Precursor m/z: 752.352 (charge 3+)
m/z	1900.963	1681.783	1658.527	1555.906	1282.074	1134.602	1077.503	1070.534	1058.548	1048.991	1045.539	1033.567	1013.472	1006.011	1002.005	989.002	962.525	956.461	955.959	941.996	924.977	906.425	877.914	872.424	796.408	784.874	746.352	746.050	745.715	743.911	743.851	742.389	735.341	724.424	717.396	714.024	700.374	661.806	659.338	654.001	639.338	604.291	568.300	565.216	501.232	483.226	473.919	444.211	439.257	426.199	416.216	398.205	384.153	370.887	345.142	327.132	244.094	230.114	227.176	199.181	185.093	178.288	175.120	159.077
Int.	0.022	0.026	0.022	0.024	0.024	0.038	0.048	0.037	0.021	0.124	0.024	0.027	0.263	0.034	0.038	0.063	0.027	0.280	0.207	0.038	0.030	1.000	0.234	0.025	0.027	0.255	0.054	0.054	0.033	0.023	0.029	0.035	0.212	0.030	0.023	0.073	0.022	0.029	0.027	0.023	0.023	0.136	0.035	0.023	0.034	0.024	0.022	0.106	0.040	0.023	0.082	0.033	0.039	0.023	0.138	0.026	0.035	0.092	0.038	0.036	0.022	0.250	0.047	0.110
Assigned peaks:
y1	175.120
y8++	483.226
y10++	604.291
y11++	661.806
y12++	735.341
y13++	784.874
y14++	877.914
y15++	906.425
y16++	955.959
y17++	1013.472
y18++	1048.991
y19++	1077.503
b2	159.077
b3	230.114
b4	345.142
b5	444.211
b6	501.232
b4-H2O	327.132
b5-H2O	426.199
a5	416.216
prec-H2O+++	746.352
internal GAD	244.094
y16++ isotope	956.461
Best hit: TGADVGWVFDLEGEEGFRDR (0.99)
Molecular formula: C99H143N27O34
Intensity explained: 70%
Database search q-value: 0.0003
Species: Escherichia coli
Order not shown by the fragments: L11-E12, G13-D19

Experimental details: The material is from Escherichia coli. Conditions of this sample: fraction: peptide SEC fraction 10. The protease used was trypsin. The measurements used Orbitrap Fusion Lumos as the mass spectrometer and HCD for fragmentation.